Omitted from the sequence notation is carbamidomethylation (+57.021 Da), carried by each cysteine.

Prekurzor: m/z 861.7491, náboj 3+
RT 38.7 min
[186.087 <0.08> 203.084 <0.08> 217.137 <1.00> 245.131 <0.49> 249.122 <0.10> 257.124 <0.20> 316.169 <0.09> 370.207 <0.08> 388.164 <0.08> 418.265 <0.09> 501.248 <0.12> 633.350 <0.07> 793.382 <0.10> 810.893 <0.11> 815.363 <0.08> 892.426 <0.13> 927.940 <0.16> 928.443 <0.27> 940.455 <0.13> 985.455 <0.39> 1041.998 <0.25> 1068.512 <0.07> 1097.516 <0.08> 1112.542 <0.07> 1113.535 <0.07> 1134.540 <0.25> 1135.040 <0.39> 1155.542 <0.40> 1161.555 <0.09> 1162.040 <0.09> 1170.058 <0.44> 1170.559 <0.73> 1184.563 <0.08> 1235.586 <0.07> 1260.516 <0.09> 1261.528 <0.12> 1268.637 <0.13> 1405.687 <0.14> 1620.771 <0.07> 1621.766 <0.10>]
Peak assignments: 418.265 is y4; 633.350 is y6; 793.382 is y7; 940.455 is y8; 1068.512 is y9; 1155.542 is y10; 1268.637 is y11; 1405.687 is y12; 1620.771 is y14; 810.893 is y14++; 892.426 is y15++; 927.940 is y16++; 985.455 is y17++; 1041.998 is y18++; 1134.540 is y20++; 1170.058 is y21++; 1235.586 is y22++; 245.131 is b2; 316.169 is b3; 501.248 is b5; 1097.516 is y19-NH3++; 1161.555 is y21-NH3++; 217.137 is a2; 186.087 is int(GQ); 203.084 is int(MA); 257.124 is int(AGQ); 370.207 is int(AGQI); 388.164 is int(MAGQ); 928.443 is y16++ 13C; 1135.040 is y20++ 13C; 1170.559 is y21++ 13C; 1621.766 is y14 13C
Hits: {"IMAGQIDAYSQHISQFCSQSLAK": "very strong, 99%"}
Elemental formula: C111H175N31O36S2; Calculated mass: 2582.2257 Da; Error: -0.1 ppm; Explained intensity: 91%; Backbone bonds with an ion: 16 of 22; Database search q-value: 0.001; Protein match: Eukaryotic translation initiation factor 3 subunit H (NEZAVI_LOCUS480, A0A9P0H0U4); Residues: 291-313; Observed mass: 2582.225 Da; Order not fixed by the main ion series: G4-Q5, S10-Q11, S18-Q19, S20-K23

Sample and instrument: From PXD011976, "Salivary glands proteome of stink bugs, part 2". The sample under study is from Nezara viridula. Sample conditions: material: salivary glands; sex and stage: mature female; extract: soluble protein extract, trypsin digest. The proteins had been digested by trypsin. The measurements were made on Q Exactive Plus.